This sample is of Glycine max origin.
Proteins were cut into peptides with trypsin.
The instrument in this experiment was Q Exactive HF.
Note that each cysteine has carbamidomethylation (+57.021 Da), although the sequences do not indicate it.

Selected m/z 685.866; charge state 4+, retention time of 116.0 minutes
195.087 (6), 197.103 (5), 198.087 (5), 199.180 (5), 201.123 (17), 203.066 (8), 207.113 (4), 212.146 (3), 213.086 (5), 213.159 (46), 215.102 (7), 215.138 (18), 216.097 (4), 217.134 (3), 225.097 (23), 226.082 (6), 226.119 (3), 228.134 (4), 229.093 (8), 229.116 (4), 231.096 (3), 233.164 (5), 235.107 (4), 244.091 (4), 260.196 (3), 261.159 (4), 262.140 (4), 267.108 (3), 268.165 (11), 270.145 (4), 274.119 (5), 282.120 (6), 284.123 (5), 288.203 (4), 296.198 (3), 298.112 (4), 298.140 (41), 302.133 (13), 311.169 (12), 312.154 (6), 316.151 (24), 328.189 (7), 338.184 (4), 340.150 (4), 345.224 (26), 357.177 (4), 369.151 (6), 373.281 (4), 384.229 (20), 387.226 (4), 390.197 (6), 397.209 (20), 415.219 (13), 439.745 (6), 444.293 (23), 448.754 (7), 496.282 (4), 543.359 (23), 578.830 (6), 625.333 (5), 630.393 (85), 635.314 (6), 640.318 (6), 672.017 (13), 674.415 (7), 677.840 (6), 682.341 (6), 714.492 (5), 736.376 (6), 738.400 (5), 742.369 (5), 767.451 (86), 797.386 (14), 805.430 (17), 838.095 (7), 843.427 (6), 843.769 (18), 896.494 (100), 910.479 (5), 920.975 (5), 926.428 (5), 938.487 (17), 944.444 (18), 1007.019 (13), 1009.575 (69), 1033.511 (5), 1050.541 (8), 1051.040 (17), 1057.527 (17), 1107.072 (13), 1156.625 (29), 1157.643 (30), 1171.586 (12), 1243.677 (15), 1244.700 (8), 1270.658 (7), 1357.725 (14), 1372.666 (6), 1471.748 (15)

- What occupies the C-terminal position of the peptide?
  Arginine, R.

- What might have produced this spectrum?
  1. IVDSIISHGSFLNNSFIEHSVVGIR (prob. 99%)

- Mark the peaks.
  y8 at 896.494, y7 at 767.451, y6 at 630.393, y9 at 1009.575, b2 at 213.159, int(DSI-H2O) at 298.140, y3 at 345.224, int(DSI) at 316.151, y4 at 444.293, y5 at 543.359, int(SH) at 225.097, y7²⁺ at 384.229, b4-H2O at 397.209, int(SI) at 201.123, y19²⁺ iso1 at 1051.040, y17²⁺ at 938.487, y13 at 1471.748, y11 at 1243.677, y12 at 1357.725, y18²⁺ at 1007.019, b4 at 415.219, y20²⁺ at 1107.072, int(VDS) at 302.133, int(NN) at 229.093, y19²⁺ at 1050.541, int(DS) at 203.066, b3 at 328.189, y8²⁺ at 448.754, int(VD) at 215.102, y10²⁺ at 578.830, y13²⁺ at 736.376, int(HG) at 195.087, y23³⁺ at 843.427, int(SHG) at 282.120, int(SHGS) at 369.151, y8-H2O²⁺ at 439.745, int(FL-CO) at 233.164, int(VDS-H2O) at 284.123, int(SH-CO) at 197.103, y2 at 288.203, int(SF-CO) at 207.113, y9-H2O²⁺ at 496.282, a4 at 387.226, int(SF) at 235.107, int(LN) at 228.134, int(FL) at 261.159, int(ISH) at 338.184, int(EH) at 267.108

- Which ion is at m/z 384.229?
  m/z 384.229 = y7²⁺; the last 7 residues (HSVVGIR), charge 2+.

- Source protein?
  Glucose-1-phosphate adenylyltransferase (LOC100792088, A0A0R0F6M9), residues 400 to 424; the same sequence is also encoded elsewhere (other genes: 1).

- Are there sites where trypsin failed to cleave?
  Zero missed sites.